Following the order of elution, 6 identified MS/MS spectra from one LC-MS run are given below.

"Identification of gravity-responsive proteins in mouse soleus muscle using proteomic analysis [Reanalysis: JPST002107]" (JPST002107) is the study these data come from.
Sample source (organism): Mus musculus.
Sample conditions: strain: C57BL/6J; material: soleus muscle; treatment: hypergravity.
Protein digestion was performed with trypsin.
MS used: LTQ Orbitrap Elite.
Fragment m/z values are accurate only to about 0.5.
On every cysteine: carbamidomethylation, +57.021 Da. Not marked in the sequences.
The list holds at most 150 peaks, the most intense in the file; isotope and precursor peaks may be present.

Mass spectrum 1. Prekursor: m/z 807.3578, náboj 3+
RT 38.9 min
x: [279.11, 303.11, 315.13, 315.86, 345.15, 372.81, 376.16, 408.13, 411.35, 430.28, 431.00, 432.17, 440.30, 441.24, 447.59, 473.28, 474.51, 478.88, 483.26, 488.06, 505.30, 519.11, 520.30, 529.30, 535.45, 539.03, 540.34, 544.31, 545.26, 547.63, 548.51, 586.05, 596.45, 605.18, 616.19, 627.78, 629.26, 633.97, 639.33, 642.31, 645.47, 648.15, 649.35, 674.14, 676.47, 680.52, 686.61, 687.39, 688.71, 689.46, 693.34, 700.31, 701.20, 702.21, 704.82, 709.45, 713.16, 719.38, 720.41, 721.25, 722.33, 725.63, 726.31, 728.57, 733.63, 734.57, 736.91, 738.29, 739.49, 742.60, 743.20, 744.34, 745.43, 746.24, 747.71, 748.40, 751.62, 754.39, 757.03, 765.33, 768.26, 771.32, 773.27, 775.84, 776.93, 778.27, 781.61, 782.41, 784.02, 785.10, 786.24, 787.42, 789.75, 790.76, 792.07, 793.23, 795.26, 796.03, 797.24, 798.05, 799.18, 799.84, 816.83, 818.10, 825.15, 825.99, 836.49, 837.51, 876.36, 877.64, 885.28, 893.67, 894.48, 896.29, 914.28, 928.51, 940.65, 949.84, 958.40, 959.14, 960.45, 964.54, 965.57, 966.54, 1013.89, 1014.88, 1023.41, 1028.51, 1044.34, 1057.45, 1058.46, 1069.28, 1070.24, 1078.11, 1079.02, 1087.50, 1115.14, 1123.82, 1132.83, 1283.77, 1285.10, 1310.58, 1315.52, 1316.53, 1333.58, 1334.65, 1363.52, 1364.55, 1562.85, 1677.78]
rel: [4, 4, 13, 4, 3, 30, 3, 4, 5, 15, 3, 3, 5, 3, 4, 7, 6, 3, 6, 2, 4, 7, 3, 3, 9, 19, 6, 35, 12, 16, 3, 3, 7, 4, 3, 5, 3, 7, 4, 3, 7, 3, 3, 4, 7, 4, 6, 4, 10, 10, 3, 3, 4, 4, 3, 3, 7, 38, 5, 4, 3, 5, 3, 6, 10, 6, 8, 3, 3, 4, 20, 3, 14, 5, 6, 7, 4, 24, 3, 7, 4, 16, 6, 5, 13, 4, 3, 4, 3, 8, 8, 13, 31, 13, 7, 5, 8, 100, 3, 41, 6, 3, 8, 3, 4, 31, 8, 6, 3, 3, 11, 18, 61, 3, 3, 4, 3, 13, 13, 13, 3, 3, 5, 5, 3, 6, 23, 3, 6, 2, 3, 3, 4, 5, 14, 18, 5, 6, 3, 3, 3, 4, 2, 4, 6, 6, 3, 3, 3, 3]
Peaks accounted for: y9++ = 544.31 | y6++ = 372.81 | y19+++ or b6-NH3 = 754.39 | y17++ = 1023.41 | a6 = 743.20 | y9 = 1087.50 | b6 = 771.32 | y7++ = 430.28 | y13++ = 745.43 | y16-H2O++ or y16-NH3++ = 949.84 | y16++ = 958.40 | y5++ = 315.13 | y12++ = 688.71 | y4 = 473.28 | b11 = 1333.58 | b8 = 1044.34 | b11 iso1 = 1334.65 | b4 = 505.30 | b3 = 376.16 | y3 = 345.15
Rank 1: CSQEEHCLSSDLDDDRKIGR
Match probability: 99%

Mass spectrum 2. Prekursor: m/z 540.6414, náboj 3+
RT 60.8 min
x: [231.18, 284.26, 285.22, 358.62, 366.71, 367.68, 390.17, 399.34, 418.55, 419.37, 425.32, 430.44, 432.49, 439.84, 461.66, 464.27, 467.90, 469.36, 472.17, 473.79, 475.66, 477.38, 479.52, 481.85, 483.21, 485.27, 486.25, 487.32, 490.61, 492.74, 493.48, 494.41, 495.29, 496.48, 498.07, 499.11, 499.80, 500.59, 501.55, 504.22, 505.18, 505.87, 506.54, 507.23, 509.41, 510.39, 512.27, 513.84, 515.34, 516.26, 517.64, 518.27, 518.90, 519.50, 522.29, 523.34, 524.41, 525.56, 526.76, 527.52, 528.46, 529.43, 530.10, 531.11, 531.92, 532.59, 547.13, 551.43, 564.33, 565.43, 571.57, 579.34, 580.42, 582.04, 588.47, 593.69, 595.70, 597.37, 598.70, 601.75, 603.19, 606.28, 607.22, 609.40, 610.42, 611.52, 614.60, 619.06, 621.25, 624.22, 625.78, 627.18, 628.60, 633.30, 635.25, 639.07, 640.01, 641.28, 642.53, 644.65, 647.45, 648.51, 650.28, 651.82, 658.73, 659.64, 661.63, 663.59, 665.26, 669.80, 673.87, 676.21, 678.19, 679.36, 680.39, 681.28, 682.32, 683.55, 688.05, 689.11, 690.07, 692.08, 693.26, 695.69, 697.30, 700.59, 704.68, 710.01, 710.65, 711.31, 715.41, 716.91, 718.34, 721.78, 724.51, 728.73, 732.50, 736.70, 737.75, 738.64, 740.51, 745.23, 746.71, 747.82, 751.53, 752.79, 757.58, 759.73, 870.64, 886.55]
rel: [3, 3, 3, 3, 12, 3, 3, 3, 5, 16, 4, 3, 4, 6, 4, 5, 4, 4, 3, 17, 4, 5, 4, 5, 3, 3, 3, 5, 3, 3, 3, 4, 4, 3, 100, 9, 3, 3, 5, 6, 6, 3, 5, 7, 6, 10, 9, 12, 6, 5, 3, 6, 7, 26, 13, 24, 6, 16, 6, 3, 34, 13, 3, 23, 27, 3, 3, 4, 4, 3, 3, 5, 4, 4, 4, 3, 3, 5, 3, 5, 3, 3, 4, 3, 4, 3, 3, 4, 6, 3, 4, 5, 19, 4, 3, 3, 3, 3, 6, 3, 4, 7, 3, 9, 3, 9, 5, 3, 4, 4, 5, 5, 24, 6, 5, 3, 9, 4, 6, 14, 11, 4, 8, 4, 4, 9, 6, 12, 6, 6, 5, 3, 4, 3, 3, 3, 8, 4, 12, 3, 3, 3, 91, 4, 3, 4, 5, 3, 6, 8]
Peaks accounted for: y13+++ = 498.07 | y13++ = 746.71 | y12++ = 678.19 | b13++ or y13-H2O++ = 737.75 | y6 = 682.32 | y4 = 464.27
Rank 1: KHNLKLGFMSAFVK
Match probability: 98%

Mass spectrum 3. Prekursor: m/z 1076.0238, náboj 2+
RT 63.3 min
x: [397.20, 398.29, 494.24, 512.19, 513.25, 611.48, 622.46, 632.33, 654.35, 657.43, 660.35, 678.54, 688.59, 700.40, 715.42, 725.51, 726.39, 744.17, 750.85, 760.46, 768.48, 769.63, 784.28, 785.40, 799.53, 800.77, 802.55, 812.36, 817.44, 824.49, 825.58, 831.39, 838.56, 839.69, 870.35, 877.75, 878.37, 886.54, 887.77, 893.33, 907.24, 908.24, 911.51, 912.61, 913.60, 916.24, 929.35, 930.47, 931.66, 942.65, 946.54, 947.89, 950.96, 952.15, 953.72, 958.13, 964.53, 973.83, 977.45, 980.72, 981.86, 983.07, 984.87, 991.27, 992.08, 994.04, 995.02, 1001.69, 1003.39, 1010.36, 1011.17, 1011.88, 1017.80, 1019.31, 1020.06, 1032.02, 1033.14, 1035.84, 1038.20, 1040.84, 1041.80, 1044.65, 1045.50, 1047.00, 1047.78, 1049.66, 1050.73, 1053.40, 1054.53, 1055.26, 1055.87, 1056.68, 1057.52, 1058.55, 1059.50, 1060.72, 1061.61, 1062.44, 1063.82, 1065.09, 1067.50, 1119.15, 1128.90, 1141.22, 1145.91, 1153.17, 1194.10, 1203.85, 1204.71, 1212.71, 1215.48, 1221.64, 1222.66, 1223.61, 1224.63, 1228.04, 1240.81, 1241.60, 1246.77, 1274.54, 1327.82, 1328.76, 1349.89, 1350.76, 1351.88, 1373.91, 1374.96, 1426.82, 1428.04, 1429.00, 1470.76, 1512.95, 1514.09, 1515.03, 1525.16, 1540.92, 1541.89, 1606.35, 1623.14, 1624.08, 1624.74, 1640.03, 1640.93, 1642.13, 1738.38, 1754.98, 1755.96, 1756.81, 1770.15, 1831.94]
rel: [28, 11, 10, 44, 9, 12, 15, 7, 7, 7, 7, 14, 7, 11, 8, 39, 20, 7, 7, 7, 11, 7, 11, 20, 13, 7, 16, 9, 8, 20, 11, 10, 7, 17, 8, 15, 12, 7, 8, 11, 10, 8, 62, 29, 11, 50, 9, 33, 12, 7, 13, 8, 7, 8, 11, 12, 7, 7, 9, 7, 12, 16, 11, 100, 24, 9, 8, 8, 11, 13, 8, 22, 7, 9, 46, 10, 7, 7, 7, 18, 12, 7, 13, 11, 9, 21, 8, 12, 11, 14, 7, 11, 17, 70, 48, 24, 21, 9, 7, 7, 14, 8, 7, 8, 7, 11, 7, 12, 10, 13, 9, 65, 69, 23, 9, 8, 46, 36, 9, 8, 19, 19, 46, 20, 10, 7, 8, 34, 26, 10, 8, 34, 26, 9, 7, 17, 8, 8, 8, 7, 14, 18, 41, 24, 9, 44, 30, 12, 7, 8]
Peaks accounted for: y16++ = 991.27 | b10-H2O = 1222.66 | y10 = 1221.64 | y8 = 911.51 | y11 = 1349.89 | b10 = 1240.81 | b15 = 1754.98 | y4 = 512.19 | y13 = 1640.93 | y6 = 725.51 | y12 = 1512.95 | b12 = 1426.82 | b8 = 930.47 | b15 iso1 = 1755.96 | y3 = 397.20 | y12 iso1 = 1514.09 | b10-H2O iso1 = 1223.61 | y11 iso1 = 1350.76 | y7 = 824.49 | y6 iso1 = 726.39 | b7-NH3 = 785.40 | b11 = 1327.82 | b11 iso1 = 1328.76 | b14 = 1640.03 | b13 = 1540.92 | b7 = 802.55 | b6-NH3 = 622.46 | b8 iso1 = 931.66 | y5 or a6 = 611.48 | y3 iso1 = 398.29 | y7 iso1 = 825.58 | b5-NH3 or y4-H2O = 494.24 | y4 iso1 = 513.25 | b13 iso1 = 1541.89 | y14 = 1770.15 | y15++ = 942.65
Rank 1: LGPNEQYKFYSVNVDYSK
Match probability: 99%

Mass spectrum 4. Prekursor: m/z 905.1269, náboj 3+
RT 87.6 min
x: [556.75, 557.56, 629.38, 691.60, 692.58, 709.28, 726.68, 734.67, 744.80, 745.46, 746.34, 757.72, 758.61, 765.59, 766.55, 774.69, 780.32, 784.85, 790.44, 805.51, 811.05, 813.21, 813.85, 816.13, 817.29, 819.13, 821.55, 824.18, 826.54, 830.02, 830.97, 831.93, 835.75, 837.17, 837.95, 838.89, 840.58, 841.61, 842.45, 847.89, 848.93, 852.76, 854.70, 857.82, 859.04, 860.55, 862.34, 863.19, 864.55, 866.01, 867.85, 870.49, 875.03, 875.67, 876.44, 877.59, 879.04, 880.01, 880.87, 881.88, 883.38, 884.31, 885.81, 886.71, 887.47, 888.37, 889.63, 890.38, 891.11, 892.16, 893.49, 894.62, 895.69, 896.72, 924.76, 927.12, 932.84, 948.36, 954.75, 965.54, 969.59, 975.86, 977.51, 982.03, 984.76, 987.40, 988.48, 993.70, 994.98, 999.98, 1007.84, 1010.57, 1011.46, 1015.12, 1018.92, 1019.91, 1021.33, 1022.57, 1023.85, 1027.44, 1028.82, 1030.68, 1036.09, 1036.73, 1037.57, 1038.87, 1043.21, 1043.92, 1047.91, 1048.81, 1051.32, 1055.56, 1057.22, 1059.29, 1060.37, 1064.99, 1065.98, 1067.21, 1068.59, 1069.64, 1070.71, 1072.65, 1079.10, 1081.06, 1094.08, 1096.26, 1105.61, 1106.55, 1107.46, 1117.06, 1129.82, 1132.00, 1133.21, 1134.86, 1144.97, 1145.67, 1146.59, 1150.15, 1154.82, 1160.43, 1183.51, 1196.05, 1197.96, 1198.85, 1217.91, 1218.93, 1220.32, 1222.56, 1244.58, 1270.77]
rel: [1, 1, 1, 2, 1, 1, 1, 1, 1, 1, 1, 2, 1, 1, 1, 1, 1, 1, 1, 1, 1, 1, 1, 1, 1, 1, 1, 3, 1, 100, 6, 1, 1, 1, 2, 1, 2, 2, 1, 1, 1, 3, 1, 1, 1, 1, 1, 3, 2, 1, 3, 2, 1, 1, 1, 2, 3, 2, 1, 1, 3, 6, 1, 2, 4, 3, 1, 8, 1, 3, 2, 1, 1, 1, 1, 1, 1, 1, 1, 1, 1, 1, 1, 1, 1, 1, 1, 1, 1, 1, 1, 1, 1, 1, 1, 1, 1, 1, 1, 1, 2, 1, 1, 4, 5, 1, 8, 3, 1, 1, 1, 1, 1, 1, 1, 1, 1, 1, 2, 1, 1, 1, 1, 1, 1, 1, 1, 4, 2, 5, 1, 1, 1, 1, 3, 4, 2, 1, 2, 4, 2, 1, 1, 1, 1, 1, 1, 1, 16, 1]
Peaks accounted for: y23+++ = 830.02 | y23++ = 1244.58 | y19++ = 1043.21 | y8 = 887.47 | y8 iso1 = 888.37
Rank 1: LLPASFPCIFGPGEDQPLSPEASRK
Match probability: 90%

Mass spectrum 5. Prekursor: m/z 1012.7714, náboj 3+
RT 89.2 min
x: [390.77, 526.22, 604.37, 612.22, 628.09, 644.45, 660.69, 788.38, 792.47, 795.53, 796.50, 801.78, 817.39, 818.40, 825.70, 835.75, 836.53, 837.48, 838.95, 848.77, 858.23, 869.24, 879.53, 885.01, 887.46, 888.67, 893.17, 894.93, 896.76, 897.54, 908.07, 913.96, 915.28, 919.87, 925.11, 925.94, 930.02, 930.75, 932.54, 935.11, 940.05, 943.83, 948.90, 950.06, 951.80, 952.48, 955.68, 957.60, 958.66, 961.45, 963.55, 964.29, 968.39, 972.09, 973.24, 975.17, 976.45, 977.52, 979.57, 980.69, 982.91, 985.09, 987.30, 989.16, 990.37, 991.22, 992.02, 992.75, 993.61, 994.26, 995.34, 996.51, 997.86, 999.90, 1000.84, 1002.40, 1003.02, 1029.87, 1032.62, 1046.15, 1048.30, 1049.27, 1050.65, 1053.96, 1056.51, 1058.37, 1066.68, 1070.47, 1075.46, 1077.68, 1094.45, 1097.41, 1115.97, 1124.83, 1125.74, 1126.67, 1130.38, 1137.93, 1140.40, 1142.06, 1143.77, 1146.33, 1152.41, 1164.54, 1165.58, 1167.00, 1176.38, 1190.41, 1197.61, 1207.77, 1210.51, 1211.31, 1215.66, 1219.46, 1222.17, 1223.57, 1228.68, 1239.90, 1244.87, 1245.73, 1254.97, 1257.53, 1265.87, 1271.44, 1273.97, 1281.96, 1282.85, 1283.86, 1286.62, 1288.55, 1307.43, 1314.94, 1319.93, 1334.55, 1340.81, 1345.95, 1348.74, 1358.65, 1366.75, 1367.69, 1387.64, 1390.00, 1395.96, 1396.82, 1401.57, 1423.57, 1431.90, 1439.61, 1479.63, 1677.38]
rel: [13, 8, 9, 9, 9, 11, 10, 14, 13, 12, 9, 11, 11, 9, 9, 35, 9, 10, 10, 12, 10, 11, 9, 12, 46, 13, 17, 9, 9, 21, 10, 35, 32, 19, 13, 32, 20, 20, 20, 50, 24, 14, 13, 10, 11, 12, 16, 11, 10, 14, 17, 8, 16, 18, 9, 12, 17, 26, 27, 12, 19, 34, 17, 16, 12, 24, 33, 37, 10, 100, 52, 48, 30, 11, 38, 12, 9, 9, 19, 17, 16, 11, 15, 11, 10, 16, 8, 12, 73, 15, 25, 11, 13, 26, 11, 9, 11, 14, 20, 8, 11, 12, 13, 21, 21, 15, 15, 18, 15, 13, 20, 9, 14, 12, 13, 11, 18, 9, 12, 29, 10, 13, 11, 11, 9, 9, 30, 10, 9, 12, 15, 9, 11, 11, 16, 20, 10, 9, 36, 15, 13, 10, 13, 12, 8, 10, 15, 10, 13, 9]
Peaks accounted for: y17++ = 994.26 | y18++ = 1075.46 | b8 = 887.46 | b12 = 1366.75 | y14++ = 835.75 | y16++ = 913.96 | b16++ = 915.28 | b22++ = 1282.85 | y8 = 979.57 | y9 = 1094.45 | b10 = 1210.51 | b17++ = 972.09 | b25++ = 1431.90 | b9 = 1050.65 | b12 iso1 = 1367.69 | b7 = 788.38 | y10 = 1207.77 | y8 iso1 = 980.69 | b10 iso1 = 1211.31
Rank 1: TLDPDDMVYCGVYDNALDNDNYNLAR
Match probability: 90%

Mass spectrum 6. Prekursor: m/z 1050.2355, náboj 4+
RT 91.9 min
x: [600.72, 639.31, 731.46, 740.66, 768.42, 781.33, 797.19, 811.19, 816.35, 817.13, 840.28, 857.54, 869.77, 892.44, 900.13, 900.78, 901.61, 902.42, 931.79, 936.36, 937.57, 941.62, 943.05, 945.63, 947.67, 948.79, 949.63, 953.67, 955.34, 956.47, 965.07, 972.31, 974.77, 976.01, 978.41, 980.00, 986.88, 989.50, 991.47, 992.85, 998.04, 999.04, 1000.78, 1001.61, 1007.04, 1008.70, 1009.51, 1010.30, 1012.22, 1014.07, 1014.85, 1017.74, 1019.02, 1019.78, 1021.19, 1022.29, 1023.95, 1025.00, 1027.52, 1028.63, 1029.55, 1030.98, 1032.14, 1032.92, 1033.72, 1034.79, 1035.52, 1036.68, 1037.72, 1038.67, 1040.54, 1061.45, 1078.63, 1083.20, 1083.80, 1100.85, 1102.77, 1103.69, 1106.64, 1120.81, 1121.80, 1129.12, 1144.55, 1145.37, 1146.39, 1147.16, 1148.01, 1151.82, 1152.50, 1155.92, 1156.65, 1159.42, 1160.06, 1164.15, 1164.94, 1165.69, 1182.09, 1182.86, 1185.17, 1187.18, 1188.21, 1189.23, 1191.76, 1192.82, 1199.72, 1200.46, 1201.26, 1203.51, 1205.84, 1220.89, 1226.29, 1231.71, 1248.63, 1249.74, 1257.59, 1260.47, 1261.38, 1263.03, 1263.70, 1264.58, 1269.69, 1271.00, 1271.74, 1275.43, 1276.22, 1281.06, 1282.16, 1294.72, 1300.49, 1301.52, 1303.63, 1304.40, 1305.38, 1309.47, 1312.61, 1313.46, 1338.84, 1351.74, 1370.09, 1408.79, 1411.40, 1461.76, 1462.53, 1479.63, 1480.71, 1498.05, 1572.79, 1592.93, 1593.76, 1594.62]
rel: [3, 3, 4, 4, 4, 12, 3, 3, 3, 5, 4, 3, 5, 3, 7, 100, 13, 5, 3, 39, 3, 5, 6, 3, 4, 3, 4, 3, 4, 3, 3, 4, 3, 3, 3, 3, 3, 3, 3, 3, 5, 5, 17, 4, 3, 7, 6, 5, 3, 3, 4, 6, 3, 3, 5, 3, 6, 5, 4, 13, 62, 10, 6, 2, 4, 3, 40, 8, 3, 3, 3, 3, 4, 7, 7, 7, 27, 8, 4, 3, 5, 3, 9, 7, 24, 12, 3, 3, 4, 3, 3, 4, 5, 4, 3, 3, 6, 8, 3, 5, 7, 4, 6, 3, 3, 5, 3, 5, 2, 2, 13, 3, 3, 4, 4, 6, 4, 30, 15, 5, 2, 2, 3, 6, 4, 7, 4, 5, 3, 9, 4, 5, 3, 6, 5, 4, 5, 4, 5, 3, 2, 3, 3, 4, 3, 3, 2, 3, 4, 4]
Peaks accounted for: y16++ = 900.78 | y17++ = 936.36 | y20++ = 1102.77 | y21++ = 1146.39 | y18++ = 1000.78 | b9 or y19++ = 1028.63 | y13++ = 781.33 | y32+++ = 1144.55 | b14 = 1479.63 | b7 = 768.42
Rank 1: DASSYLMMEHVSGALSDLSFGEAPAAPQPSMSSEERKER
Match probability: 90%